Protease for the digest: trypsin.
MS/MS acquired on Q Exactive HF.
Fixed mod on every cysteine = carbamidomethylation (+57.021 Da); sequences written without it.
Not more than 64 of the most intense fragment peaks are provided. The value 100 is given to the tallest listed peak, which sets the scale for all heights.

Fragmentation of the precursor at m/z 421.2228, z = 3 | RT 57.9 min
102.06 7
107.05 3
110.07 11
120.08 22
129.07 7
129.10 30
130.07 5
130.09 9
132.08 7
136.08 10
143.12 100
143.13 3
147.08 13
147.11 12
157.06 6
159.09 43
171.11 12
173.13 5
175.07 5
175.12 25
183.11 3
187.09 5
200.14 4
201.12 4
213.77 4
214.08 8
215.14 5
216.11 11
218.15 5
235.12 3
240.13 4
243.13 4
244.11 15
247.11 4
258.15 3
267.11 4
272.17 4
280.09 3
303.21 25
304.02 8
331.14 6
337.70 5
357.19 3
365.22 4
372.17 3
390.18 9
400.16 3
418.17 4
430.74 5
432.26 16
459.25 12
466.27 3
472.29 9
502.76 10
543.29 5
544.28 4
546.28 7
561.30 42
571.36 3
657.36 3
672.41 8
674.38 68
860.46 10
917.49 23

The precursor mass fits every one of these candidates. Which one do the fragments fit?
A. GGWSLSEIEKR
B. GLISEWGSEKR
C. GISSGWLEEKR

Candidate C.

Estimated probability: 0.99
Peak identities:
102.06 imm(E)
143.12 a2
147.08 SS-CO internal
157.06 SS-H2O internal
159.09 imm(W)
171.11 b2
173.13 IS-CO internal
175.07 SS internal
175.12 y1
183.11 IS-H2O internal
201.12 IS internal
215.14 LE-CO internal
216.11 GW-CO internal
240.13 b3-H2O
243.13 LE internal
244.11 GW internal
258.15 b3
303.21 y2
331.14 SGW internal
337.70 y5++
372.17 LEE internal
418.17 SSGW internal
430.74 y6++
432.26 y3
459.25 y7++
502.76 y8++
543.29 y4-H2O
544.28 b10++
546.28 y9++
561.30 y4
657.36 y5-NH3
674.38 y5
860.46 y6
917.49 y7